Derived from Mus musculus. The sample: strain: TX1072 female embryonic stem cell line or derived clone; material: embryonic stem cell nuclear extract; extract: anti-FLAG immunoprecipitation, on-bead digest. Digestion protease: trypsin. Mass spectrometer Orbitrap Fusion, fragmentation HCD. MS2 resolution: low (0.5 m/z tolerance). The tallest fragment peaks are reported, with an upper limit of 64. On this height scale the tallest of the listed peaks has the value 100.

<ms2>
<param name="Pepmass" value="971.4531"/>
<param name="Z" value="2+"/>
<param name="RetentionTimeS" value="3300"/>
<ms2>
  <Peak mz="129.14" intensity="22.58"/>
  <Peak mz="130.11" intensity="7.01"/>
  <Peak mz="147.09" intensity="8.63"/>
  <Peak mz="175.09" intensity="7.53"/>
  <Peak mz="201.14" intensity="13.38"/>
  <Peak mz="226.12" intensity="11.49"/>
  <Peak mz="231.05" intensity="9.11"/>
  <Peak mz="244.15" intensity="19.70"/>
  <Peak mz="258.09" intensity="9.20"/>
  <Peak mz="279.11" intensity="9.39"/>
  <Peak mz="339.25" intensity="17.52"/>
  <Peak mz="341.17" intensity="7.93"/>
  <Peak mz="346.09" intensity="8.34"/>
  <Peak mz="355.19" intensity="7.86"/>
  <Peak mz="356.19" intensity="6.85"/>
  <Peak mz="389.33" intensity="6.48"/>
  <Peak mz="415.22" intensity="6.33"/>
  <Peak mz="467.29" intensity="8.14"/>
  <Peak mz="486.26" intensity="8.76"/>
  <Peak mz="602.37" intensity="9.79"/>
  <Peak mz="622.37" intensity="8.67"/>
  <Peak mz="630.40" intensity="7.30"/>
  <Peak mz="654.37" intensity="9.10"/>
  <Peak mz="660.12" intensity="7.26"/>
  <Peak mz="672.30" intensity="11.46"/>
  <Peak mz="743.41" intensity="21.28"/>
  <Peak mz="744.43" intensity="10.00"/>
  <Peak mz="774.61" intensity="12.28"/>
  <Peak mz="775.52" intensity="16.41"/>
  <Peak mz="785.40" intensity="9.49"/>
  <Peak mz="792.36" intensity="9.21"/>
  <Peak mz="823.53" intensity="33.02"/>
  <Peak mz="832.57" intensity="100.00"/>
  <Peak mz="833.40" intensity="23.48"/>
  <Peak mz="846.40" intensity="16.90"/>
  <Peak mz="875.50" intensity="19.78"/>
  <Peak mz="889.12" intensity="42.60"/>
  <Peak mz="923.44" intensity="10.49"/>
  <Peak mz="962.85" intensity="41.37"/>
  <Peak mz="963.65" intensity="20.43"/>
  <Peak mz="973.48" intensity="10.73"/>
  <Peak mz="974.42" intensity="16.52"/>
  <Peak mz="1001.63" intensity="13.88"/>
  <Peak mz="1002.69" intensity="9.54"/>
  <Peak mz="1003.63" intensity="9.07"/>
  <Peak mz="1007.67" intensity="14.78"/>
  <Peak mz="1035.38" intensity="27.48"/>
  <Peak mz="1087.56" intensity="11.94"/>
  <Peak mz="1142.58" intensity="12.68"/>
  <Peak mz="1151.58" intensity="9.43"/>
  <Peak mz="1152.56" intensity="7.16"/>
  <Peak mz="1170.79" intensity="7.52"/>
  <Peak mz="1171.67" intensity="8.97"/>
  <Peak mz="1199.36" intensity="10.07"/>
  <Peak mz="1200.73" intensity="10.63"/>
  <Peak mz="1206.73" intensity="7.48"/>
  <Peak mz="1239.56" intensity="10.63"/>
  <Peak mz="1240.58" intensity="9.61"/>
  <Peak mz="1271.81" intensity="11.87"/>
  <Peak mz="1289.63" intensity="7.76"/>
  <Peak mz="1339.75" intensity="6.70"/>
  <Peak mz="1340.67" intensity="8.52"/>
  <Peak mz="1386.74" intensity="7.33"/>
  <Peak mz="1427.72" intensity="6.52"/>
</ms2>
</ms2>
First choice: KPIKYLEESDDDDDLF (firm, 99%)
Mass error: +1.3 ppm
Bond coverage: 8 of 15
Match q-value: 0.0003
Protein match: DNA topoisomerase 2-alpha (Top2a, Q01320)
Location: 1513-1528
Residues the ladder does not order: K1-P2, S9-D14
Fragment annotation: b_2 (226.12); y_2 (279.11); b_3 (339.25); b_4 (467.29); a_5 or b_10++ (602.37); b_5 (630.40); b_6 (743.41); b_6 isotope (744.43); b_14-H2O++ (823.53); b_14++ (832.57); b_15++ (889.12); prec-H2O++ (962.85); b_8 (1001.63); b_8 isotope (1002.69); y_10 (1199.36)